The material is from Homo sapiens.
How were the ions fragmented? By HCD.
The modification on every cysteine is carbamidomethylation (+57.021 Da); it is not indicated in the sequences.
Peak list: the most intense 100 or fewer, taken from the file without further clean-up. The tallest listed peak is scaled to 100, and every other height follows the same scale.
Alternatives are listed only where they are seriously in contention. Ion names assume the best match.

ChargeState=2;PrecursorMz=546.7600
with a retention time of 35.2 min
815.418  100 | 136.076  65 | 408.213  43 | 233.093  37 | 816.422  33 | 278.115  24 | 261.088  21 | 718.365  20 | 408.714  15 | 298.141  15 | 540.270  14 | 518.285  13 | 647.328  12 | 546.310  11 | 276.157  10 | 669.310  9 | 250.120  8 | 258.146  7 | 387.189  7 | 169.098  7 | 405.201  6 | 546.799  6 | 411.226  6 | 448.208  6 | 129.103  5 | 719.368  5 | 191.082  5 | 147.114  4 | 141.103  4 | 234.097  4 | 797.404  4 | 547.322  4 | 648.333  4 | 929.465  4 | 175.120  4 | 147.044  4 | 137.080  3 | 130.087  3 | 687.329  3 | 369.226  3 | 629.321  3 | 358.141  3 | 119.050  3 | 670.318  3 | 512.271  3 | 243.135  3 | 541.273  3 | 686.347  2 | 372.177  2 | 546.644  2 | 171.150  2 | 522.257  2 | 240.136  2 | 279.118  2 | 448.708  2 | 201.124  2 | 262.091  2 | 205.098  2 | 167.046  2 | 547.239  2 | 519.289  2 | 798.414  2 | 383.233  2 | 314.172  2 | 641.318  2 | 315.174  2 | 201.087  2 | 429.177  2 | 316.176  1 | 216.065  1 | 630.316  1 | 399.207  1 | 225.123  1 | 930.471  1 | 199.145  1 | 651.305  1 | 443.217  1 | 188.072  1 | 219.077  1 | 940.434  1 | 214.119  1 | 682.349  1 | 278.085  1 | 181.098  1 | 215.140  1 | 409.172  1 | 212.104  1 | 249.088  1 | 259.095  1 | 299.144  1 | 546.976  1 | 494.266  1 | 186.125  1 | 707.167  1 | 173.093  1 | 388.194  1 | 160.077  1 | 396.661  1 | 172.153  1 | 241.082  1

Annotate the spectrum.
129.10: y1-H2O
130.09: y1-NH3
136.08: imm Y
137.08: imm Y M+1
141.10: internal PA-CO
147.11: y1
169.10: internal PA
173.09: internal AE-CO
201.09: internal AE
212.10: internal NP
215.14: internal EL-CO
225.12: internal EL-H2O
241.08: internal EE-H2O
243.14: internal EL
250.12: a2
258.15: y2-H2O
259.10: internal EE
261.09: b2-NH3
262.09: b2-NH3 M+1
276.16: y2
278.12: b2
279.12: b2 M+1
298.14: internal PAE
299.14: internal PAE M+1
314.17: internal AEL
358.14: b3-NH3
372.18: internal ELE
387.19: y3-H2O
388.19: y3-H2O M+1
399.21: y7-H2O^2
405.20: y3
408.21: y7^2
408.71: y7^2 M+1
411.23: internal PAEL
429.18: b4-NH3
443.22: internal AELE
518.29: y4
519.29: y4 M+1
540.27: internal PAELE
541.27: internal PAELE M+1
629.32: y5-H2O
647.33: y5
648.33: y5 M+1
669.31: internal PAELEE
670.32: internal PAELEE M+1
718.37: y6
719.37: y6 M+1
797.40: y7-H2O
798.41: y7-H2O M+1
815.42: y7
816.42: y7 M+1
929.47: y8
930.47: y8 M+1

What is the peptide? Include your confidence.
YNPAELEEK, 0.90